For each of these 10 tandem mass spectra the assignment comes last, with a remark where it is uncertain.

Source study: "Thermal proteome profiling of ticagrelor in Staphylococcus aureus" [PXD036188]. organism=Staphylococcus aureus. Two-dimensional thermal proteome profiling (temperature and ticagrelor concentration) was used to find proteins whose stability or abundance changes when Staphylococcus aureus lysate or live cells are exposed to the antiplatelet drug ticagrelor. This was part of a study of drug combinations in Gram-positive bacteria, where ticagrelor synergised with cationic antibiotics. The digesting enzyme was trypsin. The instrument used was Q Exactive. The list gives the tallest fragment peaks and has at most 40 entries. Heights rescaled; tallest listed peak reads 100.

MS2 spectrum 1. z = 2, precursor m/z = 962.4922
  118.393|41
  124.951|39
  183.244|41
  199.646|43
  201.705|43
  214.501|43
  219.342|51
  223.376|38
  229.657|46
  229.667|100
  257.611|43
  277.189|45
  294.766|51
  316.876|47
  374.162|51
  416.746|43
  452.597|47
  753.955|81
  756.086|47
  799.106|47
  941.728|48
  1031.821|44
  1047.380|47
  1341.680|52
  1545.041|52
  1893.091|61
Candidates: no confident match
Observed mass: 1922.970 Da

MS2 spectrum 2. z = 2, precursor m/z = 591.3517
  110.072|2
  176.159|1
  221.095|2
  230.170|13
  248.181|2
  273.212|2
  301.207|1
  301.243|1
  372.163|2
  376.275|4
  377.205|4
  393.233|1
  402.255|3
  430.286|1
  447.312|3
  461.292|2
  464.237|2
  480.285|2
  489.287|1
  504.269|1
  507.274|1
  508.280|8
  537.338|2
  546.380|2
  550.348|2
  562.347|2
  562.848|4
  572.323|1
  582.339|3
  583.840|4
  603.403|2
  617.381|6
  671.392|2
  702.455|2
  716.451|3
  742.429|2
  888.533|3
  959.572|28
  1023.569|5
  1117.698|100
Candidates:
* (+229.16)-YGEGIGK(+229.16) 0.70
* something else 0.30
Observed mass: 1180.689 Da
Matched peaks: intact tag at 230.170, y(1) at 376.275, b(1) at 393.233, y(3) at 546.380, precursor-H2O 2+ at 582.339, y(4) at 603.403

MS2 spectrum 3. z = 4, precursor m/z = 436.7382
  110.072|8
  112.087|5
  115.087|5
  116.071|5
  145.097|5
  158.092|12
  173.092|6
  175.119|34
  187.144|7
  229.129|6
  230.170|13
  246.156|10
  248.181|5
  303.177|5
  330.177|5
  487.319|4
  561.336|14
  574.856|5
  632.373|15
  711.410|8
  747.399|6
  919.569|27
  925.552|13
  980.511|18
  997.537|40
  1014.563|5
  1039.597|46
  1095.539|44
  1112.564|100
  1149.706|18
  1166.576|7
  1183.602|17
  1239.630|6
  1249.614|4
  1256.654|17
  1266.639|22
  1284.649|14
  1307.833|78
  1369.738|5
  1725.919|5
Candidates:
* (+229.16)-REGRPGDDATLTAR 0.90
Observed mass: 1742.924 Da | Order not shown by the fragments: R1-D7, L11-T12
Matched peaks: imm(R-NH3) at 112.087, int AT-CO at 145.097, y(1)-NH3 at 158.092, int AT at 173.092, y(1) at 175.119, y(2)-NH3 at 229.129, intact tag at 230.170, y(2) at 246.156, y(3)-NH3 at 330.177, a(2) at 487.319, y(5) at 561.336, y(6) at 632.373, b(4)-NH3 at 711.410, y(7) at 747.399, b(7)-NH3 at 980.511, b(7) at 997.537, b(8)-NH3 at 1095.539, b(8) at 1112.564, b(9)-NH3 at 1166.576, b(9) at 1183.602, a(10) at 1256.654, b(10)-H2O at 1266.639, b(10) at 1284.649

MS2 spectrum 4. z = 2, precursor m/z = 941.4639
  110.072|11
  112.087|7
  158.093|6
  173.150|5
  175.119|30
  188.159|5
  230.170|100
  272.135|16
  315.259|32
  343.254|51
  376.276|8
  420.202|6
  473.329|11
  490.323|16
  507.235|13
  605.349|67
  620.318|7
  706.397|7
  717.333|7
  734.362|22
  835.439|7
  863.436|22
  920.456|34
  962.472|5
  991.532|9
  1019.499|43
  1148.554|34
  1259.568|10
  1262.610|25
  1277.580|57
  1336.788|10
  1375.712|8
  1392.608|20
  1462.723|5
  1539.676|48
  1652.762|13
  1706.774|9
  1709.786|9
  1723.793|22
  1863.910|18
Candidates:
* (+229.16)-LFDEEGVENISMNR 0.99
Observed mass: 1880.913 Da | Order not shown by the fragments: V7-E8, M12-N13
Matched peaks: imm(R-NH3) at 112.087, y(1)-NH3 at 158.093, y(1) at 175.119, intact tag at 230.170, y(2)-NH3 at 272.135, a(1) at 315.259, b(1) at 343.254, y(3) at 420.202, b(2) at 490.323, y(4) at 507.235, b(3) at 605.349, y(5) at 620.318, y(6)-NH3 at 717.333, y(6) at 734.362, a(5) at 835.439, b(5) at 863.436, b(6) at 920.456, y(8) at 962.472, y(9) at 1019.499, y(11)-H2O at 1259.568, b(9) at 1262.610, y(11) at 1277.580, y(12) at 1392.608, b(11) at 1462.723, y(13) at 1539.676

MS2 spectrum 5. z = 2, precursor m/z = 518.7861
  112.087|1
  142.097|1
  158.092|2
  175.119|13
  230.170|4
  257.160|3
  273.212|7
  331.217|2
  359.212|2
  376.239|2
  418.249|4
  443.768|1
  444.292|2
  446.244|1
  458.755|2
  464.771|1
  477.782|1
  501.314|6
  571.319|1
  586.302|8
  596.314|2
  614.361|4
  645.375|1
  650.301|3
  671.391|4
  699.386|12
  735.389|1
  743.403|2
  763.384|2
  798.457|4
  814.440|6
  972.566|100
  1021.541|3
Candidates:
* (+229.16)-ESM(+15.99)GIVR 0.99
Observed mass: 1035.558 Da | Order not shown by the fragments: none
Matched peaks: imm(R-NH3) at 112.087, y(1)-NH3 at 158.092, y(1) at 175.119, intact tag at 230.170, y(2)-NH3 at 257.160, a(1) at 331.217, b(1) at 359.212, a(2) at 418.249, y(4) at 444.292, b(2) at 446.244, b(4)-CH4SO at 586.302, y(6)-CH4SO at 614.361, b(4) at 650.301, b(5)-CH4SO at 699.386, a(5) at 735.389, b(5) at 763.384, b(6)-CH4SO at 798.457

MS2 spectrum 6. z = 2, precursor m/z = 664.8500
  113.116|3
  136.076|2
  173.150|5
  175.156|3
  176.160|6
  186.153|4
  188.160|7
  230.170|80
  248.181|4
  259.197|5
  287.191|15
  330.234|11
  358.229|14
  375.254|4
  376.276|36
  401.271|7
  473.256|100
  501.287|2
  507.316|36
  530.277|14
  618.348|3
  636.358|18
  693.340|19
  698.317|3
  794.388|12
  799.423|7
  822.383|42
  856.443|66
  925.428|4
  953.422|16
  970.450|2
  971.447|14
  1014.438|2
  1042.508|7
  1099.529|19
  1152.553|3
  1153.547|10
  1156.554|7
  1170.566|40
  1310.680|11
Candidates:
* (+229.16)-GADGYEMK(+229.16) 0.99
Observed mass: 1327.685 Da | Order not shown by the fragments: none
Matched peaks: imm(Y) at 136.076, intact tag at 230.170, a(1) at 259.197, b(1) at 287.191, a(2) at 330.234, b(2) at 358.229, y(1) at 376.276, b(3) at 473.256, y(2) at 507.316, b(4) at 530.277, y(3)-H2O at 618.348, y(3) at 636.358, b(5) at 693.340, a(6) at 794.388, y(4) at 799.423, b(6) at 822.383, y(5) at 856.443, a(7) at 925.428, b(7) at 953.422, y(7) at 1042.508

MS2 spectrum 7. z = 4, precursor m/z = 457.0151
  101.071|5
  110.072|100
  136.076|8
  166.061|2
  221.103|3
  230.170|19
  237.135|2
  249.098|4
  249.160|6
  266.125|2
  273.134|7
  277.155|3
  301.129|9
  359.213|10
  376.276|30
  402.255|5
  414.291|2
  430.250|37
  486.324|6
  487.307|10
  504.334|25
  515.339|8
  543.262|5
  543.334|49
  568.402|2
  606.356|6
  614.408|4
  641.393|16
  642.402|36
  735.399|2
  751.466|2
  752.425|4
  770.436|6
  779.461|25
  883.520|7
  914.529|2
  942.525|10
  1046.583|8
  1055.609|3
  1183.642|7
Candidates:
* (+229.16)-EALVHYLEHQK(+229.16) 0.99
Observed mass: 1824.031 Da | Order not shown by the fragments: none
Matched peaks: imm(Q) at 101.071, imm(H) at 110.072, imm(Y) at 136.076, intact tag at 230.170, int VH at 237.135, int YL-CO at 249.160, int HQ at 266.125, int HY-CO at 273.134, int YL at 277.155, int HY at 301.129, b(1) at 359.213, y(1) at 376.276, a(2) at 402.255, b(2) at 430.250, y(2)-H2O at 486.324, y(2)-NH3 at 487.307, y(2) at 504.334, a(3) at 515.339, b(3) at 543.334, a(4) at 614.408, y(3) at 641.393, b(4) at 642.402, a(5) at 751.466, y(4)-H2O at 752.425, y(4) at 770.436, b(5) at 779.461, y(5) at 883.520, a(6) at 914.529, b(6) at 942.525, y(6) at 1046.583, b(7) at 1055.609, y(7) at 1183.642

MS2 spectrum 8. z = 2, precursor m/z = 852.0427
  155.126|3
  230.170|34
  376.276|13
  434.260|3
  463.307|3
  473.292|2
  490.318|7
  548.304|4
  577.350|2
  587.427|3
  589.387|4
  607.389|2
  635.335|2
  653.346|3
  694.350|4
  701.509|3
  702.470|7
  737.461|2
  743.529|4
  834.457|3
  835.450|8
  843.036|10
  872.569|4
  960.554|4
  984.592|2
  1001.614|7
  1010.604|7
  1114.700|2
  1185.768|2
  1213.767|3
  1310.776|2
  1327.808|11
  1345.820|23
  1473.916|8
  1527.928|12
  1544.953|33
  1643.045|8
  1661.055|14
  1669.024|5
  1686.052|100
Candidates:
* (+229.16)-K(+229.16)REELVNK(+229.16) 0.99
Observed mass: 1702.071 Da | Order not shown by the fragments: none
Matched peaks: intact tag at 230.170, y(1) at 376.276, y(2)-NH3 at 473.292, y(2) at 490.318, b(1) at 587.427, y(3) at 589.387, b(6) 2+ at 607.389, y(4) at 702.470, b(2) at 743.529, precursor-H2O 2+ at 843.036, b(3) at 872.569, y(6) at 960.554, b(4)-NH3 at 984.592, b(4) at 1001.614, b(5) at 1114.700, a(6) at 1185.768, b(6) at 1213.767, b(7)-NH3 at 1310.776, b(7) at 1327.808

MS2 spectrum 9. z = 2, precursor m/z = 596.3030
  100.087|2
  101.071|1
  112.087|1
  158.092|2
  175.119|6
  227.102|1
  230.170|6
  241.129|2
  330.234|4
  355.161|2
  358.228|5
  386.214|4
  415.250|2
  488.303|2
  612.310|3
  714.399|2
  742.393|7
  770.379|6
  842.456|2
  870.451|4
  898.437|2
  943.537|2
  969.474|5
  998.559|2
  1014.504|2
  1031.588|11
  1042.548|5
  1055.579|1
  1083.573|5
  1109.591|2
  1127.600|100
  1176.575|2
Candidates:
* (+229.16)-QGTPEQM(+15.99)R 0.99
Observed mass: 1190.591 Da | Order not shown by the fragments: T3-E5
Matched peaks: imm(Q) at 101.071, imm(R-NH3) at 112.087, y(1)-NH3 at 158.092, y(1) at 175.119, intact tag at 230.170, a(1) at 330.234, b(1) at 358.228, y(3)-CH4SO at 386.214, b(2) at 415.250, a(3) at 488.303, y(5)-CH4SO at 612.310, a(5) at 714.399, b(5) at 742.393, y(7)-CH4SO at 770.379, a(6) at 842.456, b(6) at 870.451

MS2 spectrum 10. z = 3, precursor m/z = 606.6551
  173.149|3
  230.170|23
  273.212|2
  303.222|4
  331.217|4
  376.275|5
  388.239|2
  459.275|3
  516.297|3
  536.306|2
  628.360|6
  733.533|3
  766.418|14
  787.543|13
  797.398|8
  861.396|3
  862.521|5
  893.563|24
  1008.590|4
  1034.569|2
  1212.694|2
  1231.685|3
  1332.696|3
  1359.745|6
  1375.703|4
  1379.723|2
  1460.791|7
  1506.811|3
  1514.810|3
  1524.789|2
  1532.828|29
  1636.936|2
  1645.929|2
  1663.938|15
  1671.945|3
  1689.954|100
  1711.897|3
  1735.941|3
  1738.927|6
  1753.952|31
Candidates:
* (+229.16)-TGAGM(+15.99)M(+15.99)DC(+57.02)K(+229.16)K(+229.16) 0.90
Observed mass: 1816.943 Da | Order not shown by the fragments: none
Matched peaks: intact tag at 230.170, a(1) at 303.222, b(1) at 331.217, y(1) at 376.275, b(2) at 388.239, b(3) at 459.275, b(4) at 516.297, y(2) at 733.533, b(7)-CH4SO at 861.396, y(3) at 893.563, y(4) at 1008.590